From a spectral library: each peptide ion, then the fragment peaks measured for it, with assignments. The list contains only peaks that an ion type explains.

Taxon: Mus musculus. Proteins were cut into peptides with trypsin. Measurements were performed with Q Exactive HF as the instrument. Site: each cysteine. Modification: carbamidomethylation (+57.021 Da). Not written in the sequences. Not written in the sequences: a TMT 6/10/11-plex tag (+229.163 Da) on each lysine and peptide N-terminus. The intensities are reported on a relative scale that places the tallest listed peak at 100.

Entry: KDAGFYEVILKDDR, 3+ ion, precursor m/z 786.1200
m/z=102.056 ab=7 id=immonium E
m/z=120.081 ab=17 id=immonium F
m/z=136.076 ab=12 id=immonium Y
m/z=175.119 ab=31 id=y1
m/z=230.171 ab=100 id=cleaved tag
m/z=290.146 ab=33 id=y2
m/z=351.732 ab=11 id=b2(2+)
m/z=415.760 ab=6 id=b4(2+)
m/z=489.295 ab=7 id=b5(2+)
m/z=570.829 ab=7 id=b6(2+)
m/z=635.349 ab=20 id=b7(2+)
m/z=702.459 ab=7 id=b2
m/z=755.408 ab=9 id=y10-NH3(2+)
Est. probability: 0.99